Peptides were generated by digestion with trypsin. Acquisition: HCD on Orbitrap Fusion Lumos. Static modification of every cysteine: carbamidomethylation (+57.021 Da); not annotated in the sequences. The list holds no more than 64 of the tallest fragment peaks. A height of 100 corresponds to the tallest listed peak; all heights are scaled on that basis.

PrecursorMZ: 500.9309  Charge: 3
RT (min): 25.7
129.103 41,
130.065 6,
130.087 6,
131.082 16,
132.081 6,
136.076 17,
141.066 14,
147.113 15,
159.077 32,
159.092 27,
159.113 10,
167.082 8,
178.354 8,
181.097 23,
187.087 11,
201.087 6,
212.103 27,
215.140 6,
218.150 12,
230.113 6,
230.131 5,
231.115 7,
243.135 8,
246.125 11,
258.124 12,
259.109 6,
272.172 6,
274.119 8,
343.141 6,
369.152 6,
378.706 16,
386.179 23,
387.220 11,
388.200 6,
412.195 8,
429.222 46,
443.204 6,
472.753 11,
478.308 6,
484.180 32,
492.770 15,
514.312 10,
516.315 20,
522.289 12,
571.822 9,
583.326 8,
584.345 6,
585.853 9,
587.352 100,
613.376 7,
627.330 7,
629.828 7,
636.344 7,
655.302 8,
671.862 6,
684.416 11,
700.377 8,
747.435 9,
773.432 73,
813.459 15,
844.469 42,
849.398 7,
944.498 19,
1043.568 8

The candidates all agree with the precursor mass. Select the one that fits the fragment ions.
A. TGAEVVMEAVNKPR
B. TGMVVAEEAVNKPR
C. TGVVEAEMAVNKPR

TGAEVVMEAVNKPR (A). The b and y ion matches total 15 for A, 8 for B and 9 for C.

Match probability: 0.90
Assigned peaks: y2 = 272.17, y4 = 514.31, y5 = 613.38, y6 = 684.42, y7 = 813.46, y8 = 944.50, y8^2 = 472.75, y9 = 1043.57, y9^2 = 522.29, y10^2 = 571.82, y11^2 = 636.34, y12^2 = 671.86, y13^2 = 700.38, b2 = 159.08, b3 = 230.11, b2-H2O = 141.07, b3-H2O = 212.10, a2 = 131.08
Further peaks fit a co-eluting peptide: GTAWANAIAK (2+, m/z 501.77): y1 = 147.11, y2 = 218.15, y5 = 516.32, y6 = 587.35, y7 = 773.43, y8 = 844.47